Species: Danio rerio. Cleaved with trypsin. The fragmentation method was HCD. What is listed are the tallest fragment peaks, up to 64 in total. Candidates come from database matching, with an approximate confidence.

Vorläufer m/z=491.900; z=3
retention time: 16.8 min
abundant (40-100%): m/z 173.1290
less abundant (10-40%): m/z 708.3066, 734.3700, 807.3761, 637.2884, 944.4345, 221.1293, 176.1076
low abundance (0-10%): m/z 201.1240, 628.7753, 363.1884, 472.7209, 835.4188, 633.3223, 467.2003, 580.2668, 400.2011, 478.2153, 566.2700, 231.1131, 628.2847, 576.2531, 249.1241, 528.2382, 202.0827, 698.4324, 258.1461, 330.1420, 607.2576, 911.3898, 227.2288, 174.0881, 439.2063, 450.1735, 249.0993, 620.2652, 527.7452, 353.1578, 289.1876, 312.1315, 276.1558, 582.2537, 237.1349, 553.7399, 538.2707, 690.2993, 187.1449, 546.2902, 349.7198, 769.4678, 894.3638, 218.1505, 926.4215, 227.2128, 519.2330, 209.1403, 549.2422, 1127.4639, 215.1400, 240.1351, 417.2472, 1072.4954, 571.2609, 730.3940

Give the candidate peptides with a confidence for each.
1. SLNSQHVTEDSEK (99%)

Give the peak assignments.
{"a2": 173.13, "internal NS-CO": 174.09, "b2": 201.12, "internal NS": 202.08, "internal HV-CO": 209.14, "internal HV": 237.13, "y2-H2O": 258.15, "y2": 276.16, "internal NSQ-H2O": 312.13, "internal NSQ": 330.14, "internal SQH": 353.16, "y3": 363.19, "internal NSQH": 467.20, "y8^2+": 472.72, "y4": 478.22, "y9-H2O^2+": 527.75, "y9-NH3^2+": 528.24, "y10-H2O^2+": 571.26, "y10^2+": 580.27, "y5": 607.26, "y11-H2O^2+": 628.28, "y11-NH3^2+": 628.78, "y11^2+": 637.29, "y6-H2O": 690.30, "y6": 708.31, "y7": 807.38, "y8-H2O": 926.42, "y8": 944.43, "y9": 1072.50}
Probably co-isolated: FTTSEQAAK (2+), giving y2 218.15, b2 249.12, y3 289.19, y4 417.25, y5 546.29, y6 633.32, y7 734.37, y8 835.42